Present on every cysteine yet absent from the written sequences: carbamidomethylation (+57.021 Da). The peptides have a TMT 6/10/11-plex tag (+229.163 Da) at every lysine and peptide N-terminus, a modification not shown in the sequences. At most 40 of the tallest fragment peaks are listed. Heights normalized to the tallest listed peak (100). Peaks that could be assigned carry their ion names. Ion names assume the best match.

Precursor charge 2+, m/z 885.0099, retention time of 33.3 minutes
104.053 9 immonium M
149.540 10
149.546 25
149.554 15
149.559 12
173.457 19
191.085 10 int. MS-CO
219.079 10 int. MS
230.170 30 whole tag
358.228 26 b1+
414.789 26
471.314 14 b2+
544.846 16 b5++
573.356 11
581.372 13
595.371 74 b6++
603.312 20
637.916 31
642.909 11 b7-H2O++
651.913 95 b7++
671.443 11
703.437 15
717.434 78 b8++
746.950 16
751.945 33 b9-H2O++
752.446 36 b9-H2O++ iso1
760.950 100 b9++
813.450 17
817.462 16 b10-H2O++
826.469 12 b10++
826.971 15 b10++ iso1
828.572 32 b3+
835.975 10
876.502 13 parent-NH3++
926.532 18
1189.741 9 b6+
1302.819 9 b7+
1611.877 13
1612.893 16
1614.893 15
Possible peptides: {"QIKPYTLMSMV": "99%"}
Modified residues: only the fixed ones
Chemical formula: C75[13C]8H139N15[15N]2O20S2
Matched intensity: 67%
Backbone bonds with an ion: 9 of 10
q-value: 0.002
Protein: Proteasome subunit beta type-3 (PSMB3, P49720)
Protein positions: 81-91
Protein's organism: Homo sapiens
Specificity: one end was not made by the enzyme
Order not shown by the fragments: P4-Y5

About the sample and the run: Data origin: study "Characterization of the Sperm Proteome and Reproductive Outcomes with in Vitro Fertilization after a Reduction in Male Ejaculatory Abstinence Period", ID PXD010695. Derived from Homo sapiens. The sample: material: sperm from semen; clinical group: normal. The proteins underwent trypsin digestion. Note that the data were acquired on Orbitrap Fusion with HCD fragmentation.